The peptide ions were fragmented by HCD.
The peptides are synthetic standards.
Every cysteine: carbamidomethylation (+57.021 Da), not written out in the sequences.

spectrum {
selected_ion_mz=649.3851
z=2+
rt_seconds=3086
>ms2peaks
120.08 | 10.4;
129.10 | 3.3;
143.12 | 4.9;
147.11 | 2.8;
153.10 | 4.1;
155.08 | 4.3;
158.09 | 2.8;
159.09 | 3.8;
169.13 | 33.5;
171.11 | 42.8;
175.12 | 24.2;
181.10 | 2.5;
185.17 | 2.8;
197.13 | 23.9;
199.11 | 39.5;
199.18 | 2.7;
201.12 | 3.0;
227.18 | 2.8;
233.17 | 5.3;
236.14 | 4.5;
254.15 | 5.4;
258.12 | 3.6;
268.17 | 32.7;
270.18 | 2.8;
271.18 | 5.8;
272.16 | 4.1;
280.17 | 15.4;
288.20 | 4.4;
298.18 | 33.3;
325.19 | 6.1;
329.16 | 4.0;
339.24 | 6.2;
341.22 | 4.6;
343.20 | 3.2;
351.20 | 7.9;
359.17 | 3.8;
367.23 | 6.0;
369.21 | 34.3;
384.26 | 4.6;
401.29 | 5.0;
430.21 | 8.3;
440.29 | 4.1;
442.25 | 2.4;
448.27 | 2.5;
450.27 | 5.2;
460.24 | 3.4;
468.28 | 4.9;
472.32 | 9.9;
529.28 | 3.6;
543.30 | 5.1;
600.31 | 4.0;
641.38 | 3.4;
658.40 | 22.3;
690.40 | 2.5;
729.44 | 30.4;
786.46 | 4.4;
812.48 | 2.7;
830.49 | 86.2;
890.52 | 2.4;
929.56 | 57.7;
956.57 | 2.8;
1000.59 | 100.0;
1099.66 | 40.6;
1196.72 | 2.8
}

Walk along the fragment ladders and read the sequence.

Precursor m/z 649.3851, charge 2+, neutral mass 1296.756 Da.

Stepping through the y ions from the C-terminus, beginning from water plus a proton (19.018):
y1 175.12: +156.10 = R
y2 288.20: +113.08 = L/I
y3 401.29: +113.09 = L/I
y4 472.32: +71.03 = A
y5 658.40: +186.08 = W
y6 729.44: +71.04 = A
y7 830.49: +101.05 = T
y8 929.56: +99.07 = V
y9 1000.59: +71.03 = A
y10 1099.66: +99.07 = V
y11 1196.72: +97.06 = P
Delta mass, final y ion to intact peptide (MH+): 101.04 = T

b series, read from the N-terminus, beginning at a proton (1.007):
b2 199.11: +198.10 = maybe P + T; order not shown
b3 298.18: +99.07 = V
b4 369.21: +71.03 = A
b5 468.28: +99.07 = V

The peptide that matches is TPVAVTAWALLR, with a calculated mass of 1296.755 Da. The masses do not tell L from I, so that choice is not read from the ladders.

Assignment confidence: 99%
Interpreted peaks:
y1: 175.12
y2: 288.20
y3: 401.29
y4: 472.32
y5: 658.40
y6: 729.44
y7: 830.49
y8: 929.56
y9: 1000.59
y10: 1099.66
y11: 1196.72
b2: 199.11
b3: 298.18
b4: 369.21
b5: 468.28
y1-NH3: 158.09
y2-NH3: 271.18
y3-NH3: 384.26
y5-NH3: 641.38
y7-H2O: 812.48
b2-H2O: 181.10
b3-H2O: 280.17
b4-H2O: 351.20
b5-H2O: 450.27
a2: 171.11
a3: 270.18
a4: 341.22
a5: 440.29
internal PV-CO: 169.13
internal PV: 197.13
internal LL-CO: 199.18
internal VT: 201.12
internal LL: 227.18
internal AVT-H2O: 254.15
internal AW: 258.12
internal PVA: 268.17
internal AVT: 272.16
internal AWA: 329.16
internal AVTA: 343.20
internal TAW: 359.17
internal PVAV: 367.23
internal TAWA: 430.21
immonium W: 159.09